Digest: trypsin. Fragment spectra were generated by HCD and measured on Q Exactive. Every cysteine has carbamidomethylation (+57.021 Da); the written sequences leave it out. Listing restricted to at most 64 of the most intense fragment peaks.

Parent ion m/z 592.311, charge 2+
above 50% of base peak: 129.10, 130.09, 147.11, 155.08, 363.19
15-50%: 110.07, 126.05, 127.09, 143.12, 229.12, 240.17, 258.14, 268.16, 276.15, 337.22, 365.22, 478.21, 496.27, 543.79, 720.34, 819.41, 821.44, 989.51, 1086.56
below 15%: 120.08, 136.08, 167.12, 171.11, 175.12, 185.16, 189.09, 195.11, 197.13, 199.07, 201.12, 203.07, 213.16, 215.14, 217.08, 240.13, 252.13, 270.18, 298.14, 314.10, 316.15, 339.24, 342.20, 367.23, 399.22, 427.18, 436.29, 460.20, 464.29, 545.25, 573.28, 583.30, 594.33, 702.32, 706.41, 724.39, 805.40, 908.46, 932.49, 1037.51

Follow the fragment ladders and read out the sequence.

The neutral mass calculated from the precursor m/z 592.311 and charge 2+ is 1182.607 Da.

Start at 19.018 (water plus a proton) and follow the y series from the C-terminus:
y1 147.11: +128.09 = K
y2 276.15: +129.04 = E
y3 363.19: +87.04 = S
y4 478.21: +115.02 = D
y6 720.34: +242.13 = a gap, perhaps E + L/I, or K + N
y7 819.41: +99.07 = V
y8 932.49: +113.08 = L/I
y9 989.51: +57.02 = G
y10 1086.56: +97.05 = P
Last y ion to MH+: 97.05 = P

Series: b; read from: N-terminus; start: a proton (1.007):
b2 195.11: +194.10 = perhaps P + P
b3 252.13: +57.02 = G
b4 365.22: +113.09 = L/I
b5 464.29: +99.07 = V
b7 706.41: +242.12 = a gap, perhaps E + L/I, or K + N, or N + Q
b8 821.44: +115.03 = D
b10 1037.51: +216.07 = a gap, perhaps D + T, or E + S
Delta (MH+ - H2O - last b): 128.09 = K

Combined: PPGLV(242.12 Da)DSEK. These steps give only the mass of each gap. Leu and Ile weigh the same, so both are written L.

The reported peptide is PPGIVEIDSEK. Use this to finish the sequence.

- EI: calculated 242.127, observed 242.12
The whole peptide comes to 1182.613 Da, against 1182.607 measured.

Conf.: 99%
Fragment annotation: 127.09 (internal-PG-CO), 129.10 (y1-H2O), 130.09 (y1-NH3), 143.12 (internal-GI-CO), 147.11 (y1), 155.08 (internal-PG), 167.12 (a2), 171.11 (internal-GI), 185.16 (internal-IV-CO), 189.09 (internal-SE-CO), 195.11 (b2), 199.07 (internal-SE-H2O), 201.12 (internal-VE-CO), 203.07 (internal-DS), 213.16 (internal-IV), 217.08 (internal-SE), 229.12 (internal-VE), 252.13 (b3), 258.14 (y2-H2O), 268.16 (internal-PGI), 270.18 (internal-GIV), 276.15 (y2), 298.14 (internal-IDS-H2O), 316.15 (internal-IDS), 337.22 (a4), 342.20 (internal-IVE), 363.19 (y3), 365.22 (b4), 367.23 (internal-PGIV), 399.22 (internal-GIVE), 436.29 (a5), 460.20 (y4-H2O), 464.29 (b5), 478.21 (y4), 496.27 (internal-PGIVE), 543.79 (y10^2), 573.28 (y5-H2O), 583.30 (parent-H2O^2), 702.32 (y6-H2O), 706.41 (b7), 720.34 (y6), 819.41 (y7), 821.44 (b8), 932.49 (y8), 989.51 (y9), 1037.51 (b10), 1086.56 (y10)